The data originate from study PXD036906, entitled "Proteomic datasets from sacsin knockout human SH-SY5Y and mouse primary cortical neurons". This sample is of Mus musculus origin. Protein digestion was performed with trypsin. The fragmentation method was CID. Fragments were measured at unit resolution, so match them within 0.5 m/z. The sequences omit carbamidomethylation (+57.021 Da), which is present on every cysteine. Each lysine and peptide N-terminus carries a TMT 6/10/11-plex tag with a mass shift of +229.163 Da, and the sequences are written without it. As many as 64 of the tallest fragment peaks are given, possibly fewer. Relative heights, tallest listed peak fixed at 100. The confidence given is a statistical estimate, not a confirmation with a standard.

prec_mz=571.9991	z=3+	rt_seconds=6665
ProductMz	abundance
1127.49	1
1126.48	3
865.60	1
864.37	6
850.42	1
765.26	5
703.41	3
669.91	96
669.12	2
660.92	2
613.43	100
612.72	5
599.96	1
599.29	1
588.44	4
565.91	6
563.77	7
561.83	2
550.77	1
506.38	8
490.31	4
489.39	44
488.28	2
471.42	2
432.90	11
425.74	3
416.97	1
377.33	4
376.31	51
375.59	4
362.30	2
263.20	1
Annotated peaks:
ion	m/z
y1	376.31
y1 iso1	377.33
y5 2+	425.74
b6 2+	432.90
y2	489.39
y2 iso1	490.31
b7 2+	506.38
b8 2+	563.77
p-H2O 3+	565.91
y3	588.44
b9 2+	613.43
b10-H2O 2+	660.92
b10 2+	669.91
y4	703.41
b5	765.26
y5	850.42
b6	864.37
b8	1126.48
b8 iso1	1127.49
Putative IDs:
1) SYDAVVFDVLK (confidence 99%)
Modified residues: only the fixed ones
Precursor error: +0.0 ppm
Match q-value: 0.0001
Protein's organism: Mus musculus
Stretches of unproven order: S1-V5